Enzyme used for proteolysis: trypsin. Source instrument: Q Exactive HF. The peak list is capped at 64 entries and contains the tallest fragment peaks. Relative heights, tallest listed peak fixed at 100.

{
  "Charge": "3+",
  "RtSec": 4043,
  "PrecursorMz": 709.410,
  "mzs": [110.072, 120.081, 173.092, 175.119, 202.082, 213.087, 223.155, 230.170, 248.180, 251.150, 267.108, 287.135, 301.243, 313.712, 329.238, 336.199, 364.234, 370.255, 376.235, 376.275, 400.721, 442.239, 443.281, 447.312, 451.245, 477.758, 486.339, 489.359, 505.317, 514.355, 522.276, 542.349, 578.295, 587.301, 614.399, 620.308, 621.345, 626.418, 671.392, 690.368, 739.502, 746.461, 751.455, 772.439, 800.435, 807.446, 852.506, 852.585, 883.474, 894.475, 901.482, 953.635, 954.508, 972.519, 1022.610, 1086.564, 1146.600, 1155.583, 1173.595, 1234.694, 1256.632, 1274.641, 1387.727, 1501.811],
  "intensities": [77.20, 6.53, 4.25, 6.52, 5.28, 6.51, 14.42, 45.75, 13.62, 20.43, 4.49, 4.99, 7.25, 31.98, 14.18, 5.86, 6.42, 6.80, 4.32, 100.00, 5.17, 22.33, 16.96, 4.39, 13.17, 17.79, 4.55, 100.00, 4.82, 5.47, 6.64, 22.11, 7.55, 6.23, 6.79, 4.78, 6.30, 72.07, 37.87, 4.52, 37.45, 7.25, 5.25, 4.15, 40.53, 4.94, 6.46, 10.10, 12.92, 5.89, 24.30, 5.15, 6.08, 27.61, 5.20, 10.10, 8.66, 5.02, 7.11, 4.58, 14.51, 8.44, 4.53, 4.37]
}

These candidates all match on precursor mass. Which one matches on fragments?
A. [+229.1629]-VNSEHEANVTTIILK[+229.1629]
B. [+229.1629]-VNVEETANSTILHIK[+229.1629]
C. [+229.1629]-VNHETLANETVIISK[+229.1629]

B, [+229.1629]-VNVEETANSTILHIK[+229.1629]. The b and y ion matches total 4 for A, 19 for B and 3 for C.

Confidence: 0.99
Identified fragments:
y1	376.275
y2	489.359
immonium H	110.072
y3	626.418
tag ion	230.170
b5	800.435
b4	671.392
y4	739.502
y3 2+	313.712
b7	972.519
b6	901.482
b3	542.349
internal LH	251.150
b2	443.281
b10-H2O	1256.632
internal LH-CO	223.155
b1	329.238
b6-H2O	883.474
y5	852.585
b8	1086.564
b10	1274.641
a1	301.243
b9	1173.595
y4 2+	370.255
internal ILH	364.234
b7-H2O	954.508
a3	514.355
internal NS	202.082
y6	953.635
b9-H2O	1155.583
internal TAN	287.135
b11	1387.727
internal TA	173.092
a5	772.439
Probable co-eluting peptide: [+229.1629]-YEVSVSPDGLTHQLVVR (3+), giving y1 175.119, y4 486.339, b2 522.276, y5 614.399, b3 621.345, y6 751.455, b5 807.446, y7 852.506, b6 894.475, y9 1022.610, y11 1234.694